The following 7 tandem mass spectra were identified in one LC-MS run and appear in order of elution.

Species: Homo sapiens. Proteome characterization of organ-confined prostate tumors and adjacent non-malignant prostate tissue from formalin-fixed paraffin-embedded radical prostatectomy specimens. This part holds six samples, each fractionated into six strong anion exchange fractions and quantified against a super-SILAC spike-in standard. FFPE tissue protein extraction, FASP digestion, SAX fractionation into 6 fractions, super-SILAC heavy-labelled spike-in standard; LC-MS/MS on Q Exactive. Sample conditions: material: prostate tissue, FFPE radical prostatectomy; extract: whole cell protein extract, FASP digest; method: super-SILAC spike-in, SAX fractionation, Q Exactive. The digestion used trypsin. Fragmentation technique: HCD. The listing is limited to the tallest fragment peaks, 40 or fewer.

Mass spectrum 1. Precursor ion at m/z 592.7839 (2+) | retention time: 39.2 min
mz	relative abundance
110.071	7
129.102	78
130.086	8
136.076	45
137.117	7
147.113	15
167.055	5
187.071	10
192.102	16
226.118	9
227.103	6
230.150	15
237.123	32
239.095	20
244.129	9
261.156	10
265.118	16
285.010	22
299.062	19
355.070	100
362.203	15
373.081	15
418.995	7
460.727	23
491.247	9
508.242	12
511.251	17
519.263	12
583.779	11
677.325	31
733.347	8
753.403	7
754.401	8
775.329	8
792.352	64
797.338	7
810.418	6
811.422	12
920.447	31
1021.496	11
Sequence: YTKN[Deamidated]WETNK
Certainty: 99%
Close rivals: none close
Modifications: deamidation on N4 | Molecular formula: C53H77N13O18 | Theoretical neutral mass: 1183.5510 Da
Interpreted peaks: 147.113 is y1, 261.156 is y2, 362.203 is y3, 491.247 is y4, 677.325 is y5, 792.352 is y6, 920.447 is y7, 460.727 is y7²⁺, 1021.496 is y8, 511.251 is y8²⁺, 265.118 is b2, 508.242 is b4, 129.102 is y1-H2O, 130.086 is y1-NH3, 244.129 is y2-NH3, 775.329 is y6-NH3, 237.123 is a2, 583.779 is prec-H2O²⁺, 230.150 is internal-TK, 136.076 is immonium Y

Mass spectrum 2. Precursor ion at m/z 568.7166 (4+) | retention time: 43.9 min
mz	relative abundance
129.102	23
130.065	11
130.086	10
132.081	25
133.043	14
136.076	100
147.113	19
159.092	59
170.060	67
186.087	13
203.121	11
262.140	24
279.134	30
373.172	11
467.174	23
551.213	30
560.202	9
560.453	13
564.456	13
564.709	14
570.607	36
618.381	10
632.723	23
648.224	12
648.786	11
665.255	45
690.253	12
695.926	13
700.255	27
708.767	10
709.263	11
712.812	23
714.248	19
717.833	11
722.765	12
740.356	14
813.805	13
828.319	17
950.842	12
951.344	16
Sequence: WGQNC[Carbamidomethyl]SC[Carbamidomethyl]HHGGYYNC[Carbamidomethyl]EDK
Certainty: 90%
Close rivals: none close
Modifications: carbamidomethylation on C5, carbamidomethylation on C7 and carbamidomethylation on C15 | Molecular formula: C93H126N30O32S3 | Theoretical neutral mass: 2270.8317 Da | Species: Homo sapiens
Interpreted peaks: 147.113 is y1, 262.140 is y2, 551.213 is y4, 665.255 is y5, 828.319 is y6, 813.805 is y13²⁺, 950.842 is y15²⁺, 695.926 is y17³⁺, 722.765 is b12²⁺, 129.102 is y1-H2O, 130.086 is y1-NH3, 373.172 is y3-H2O, 648.224 is y5-NH3, 632.723 is b11-NH3²⁺, 714.248 is b12-NH3²⁺, 564.456 is prec-NH3⁴⁺, 186.087 is internal-GQ, 133.043 is immonium C(cam), 136.076 is immonium Y, 159.092 is immonium W, 564.709 is prec-NH3⁴⁺+i, 951.344 is y15²⁺+i

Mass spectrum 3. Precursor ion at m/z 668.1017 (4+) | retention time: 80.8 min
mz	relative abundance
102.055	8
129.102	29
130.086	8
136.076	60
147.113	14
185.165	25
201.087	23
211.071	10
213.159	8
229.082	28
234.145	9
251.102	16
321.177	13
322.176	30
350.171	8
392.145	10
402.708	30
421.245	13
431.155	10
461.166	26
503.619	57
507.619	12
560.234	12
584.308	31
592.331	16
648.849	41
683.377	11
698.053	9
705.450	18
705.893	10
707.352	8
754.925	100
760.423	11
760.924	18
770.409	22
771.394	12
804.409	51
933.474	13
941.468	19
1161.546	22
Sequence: [Acetyl]-ESYSVYVYKVLKQVHPDTGISSK
Certainty: 90%
Close rivals: none close
Modifications: acetylation on the N-terminus | Molecular formula: C122H189N29O38 | Theoretical neutral mass: 2668.3748 Da
Interpreted peaks: 147.113 is y1, 234.145 is y2, 321.177 is y3, 592.331 is y6, 707.352 is y7, 804.409 is y8, 402.708 is y8²⁺, 941.468 is y9, 648.849 is y12²⁺, 754.925 is y14²⁺, 503.619 is y14³⁺, 1161.546 is b9, 129.102 is y1-H2O, 130.086 is y1-NH3, 185.165 is internal-VL-CO, 213.159 is internal-VL, 251.102 is internal-SY, 350.171 is internal-YSV, 102.055 is immonium E, 136.076 is immonium Y

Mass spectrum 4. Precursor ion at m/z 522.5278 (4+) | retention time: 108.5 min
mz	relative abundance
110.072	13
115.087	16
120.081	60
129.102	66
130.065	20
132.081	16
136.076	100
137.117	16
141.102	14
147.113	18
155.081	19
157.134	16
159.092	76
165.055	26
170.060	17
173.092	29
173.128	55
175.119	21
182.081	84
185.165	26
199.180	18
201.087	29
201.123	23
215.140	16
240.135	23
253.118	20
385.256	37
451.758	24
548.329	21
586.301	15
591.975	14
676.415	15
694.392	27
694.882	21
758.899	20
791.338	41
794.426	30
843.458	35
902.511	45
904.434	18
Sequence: EAIWAEVEKEPEKYPLR
Certainty: 99%
Close rivals: none close
Modifications: none | Molecular formula: C96H147N23O29 | Theoretical neutral mass: 2086.0735 Da | Species: Homo sapiens
Interpreted peaks: 175.119 is y1, 385.256 is y3, 548.329 is y4, 676.415 is y5, 902.511 is y7, 451.758 is y7²⁺, 694.392 is y11²⁺, 758.899 is y12²⁺, 794.426 is y13²⁺, 591.975 is y14³⁺, 201.087 is b2, 173.092 is a2, 136.076 is immonium Y, 159.092 is immonium W

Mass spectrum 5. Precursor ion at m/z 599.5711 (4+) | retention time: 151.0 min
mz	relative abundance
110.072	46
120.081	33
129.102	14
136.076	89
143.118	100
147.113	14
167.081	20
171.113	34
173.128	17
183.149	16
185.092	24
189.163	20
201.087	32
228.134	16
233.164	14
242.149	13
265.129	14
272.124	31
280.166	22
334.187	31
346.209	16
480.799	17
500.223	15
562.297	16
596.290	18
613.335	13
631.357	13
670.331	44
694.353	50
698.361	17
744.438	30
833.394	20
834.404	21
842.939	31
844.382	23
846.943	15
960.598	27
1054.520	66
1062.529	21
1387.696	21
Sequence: GIAEAVGLPSIPVHPIGYYDAQK
Certainty: 90%
Close rivals: none close
Modifications: none | Molecular formula: C111H171N27O32 | Theoretical neutral mass: 2394.2583 Da | Species: Homo sapiens
Interpreted peaks: 147.113 is y1, 346.209 is y3, 844.382 is y7, 1054.520 is y9, 596.290 is y10²⁺, 1387.696 is y12, 694.353 is y12²⁺, 842.939 is y15²⁺, 562.297 is y15³⁺, 171.113 is b2, 242.149 is b3, 129.102 is y1-H2O, 143.118 is a2, 167.081 is internal-PS-H2O, 185.092 is internal-PS, 201.087 is internal-AE, 228.134 is internal-AVG, 272.124 is internal-AEA, 334.187 is internal-PVH, 631.357 is internal-PSIPVH, 110.072 is immonium H, 136.076 is immonium Y

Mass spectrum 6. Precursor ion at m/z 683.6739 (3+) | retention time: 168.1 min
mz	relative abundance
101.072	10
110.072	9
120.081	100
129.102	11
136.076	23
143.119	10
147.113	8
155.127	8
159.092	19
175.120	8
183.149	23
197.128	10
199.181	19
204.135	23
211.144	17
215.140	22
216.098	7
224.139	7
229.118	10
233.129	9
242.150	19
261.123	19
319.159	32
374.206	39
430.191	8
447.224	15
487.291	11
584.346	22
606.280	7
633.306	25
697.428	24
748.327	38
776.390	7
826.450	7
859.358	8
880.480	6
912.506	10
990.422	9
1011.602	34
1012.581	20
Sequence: IPYLPITNFNQN[Deamidated]WQDGK
Certainty: 98%
Close rivals: none close
Modifications: deamidation on N12 | Molecular formula: C95H137N23O28 | Theoretical neutral mass: 2048.0003 Da | Species: Homo sapiens
Interpreted peaks: 147.113 is y1, 204.135 is y2, 319.159 is y3, 447.224 is y4, 633.306 is y5, 748.327 is y6, 990.422 is y8, 211.144 is b2, 374.206 is b3, 487.291 is b4, 584.346 is b5, 697.428 is b6, 912.506 is b8, 129.102 is y1-H2O, 430.191 is y4-NH3, 859.358 is y7-NH3, 183.149 is a2, 197.128 is internal-IT-H2O, 215.140 is internal-IT, 216.098 is internal-TN, 233.129 is internal-PY-CO, 261.123 is internal-PY, 101.072 is immonium Q, 120.081 is immonium F, 136.076 is immonium Y, 159.092 is immonium W

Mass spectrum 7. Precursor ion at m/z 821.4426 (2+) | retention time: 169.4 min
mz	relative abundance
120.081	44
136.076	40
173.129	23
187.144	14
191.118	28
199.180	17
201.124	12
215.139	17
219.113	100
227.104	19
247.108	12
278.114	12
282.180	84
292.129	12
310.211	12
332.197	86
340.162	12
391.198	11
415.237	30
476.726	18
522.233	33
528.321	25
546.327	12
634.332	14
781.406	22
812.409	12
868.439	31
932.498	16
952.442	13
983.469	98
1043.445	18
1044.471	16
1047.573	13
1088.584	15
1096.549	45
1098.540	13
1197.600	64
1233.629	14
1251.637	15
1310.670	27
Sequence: AFIITIN[Deamidated]SFGTELSK
Certainty: 90%
Close rivals: AFIITLN[Deamidated]SFGTELSK (5%)
These differ only by I and L, which have the same mass.
Modifications: deamidation on N7 | Molecular formula: C76H120N16O24 | Theoretical neutral mass: 1640.8661 Da
Interpreted peaks for the leading candidate: 634.332 is y6, 781.406 is y7, 868.439 is y8, 983.469 is y9, 1096.549 is y10, 1197.600 is y11, 1310.670 is y12, 219.113 is b2, 332.197 is b3, 546.327 is b5, 528.321 is b5-H2O, 191.118 is a2, 173.129 is internal-LS-CO, 187.144 is internal-IT-CO, 201.124 is internal-LS, 215.139 is internal-IT, 292.129 is internal-SFG, 120.081 is immonium F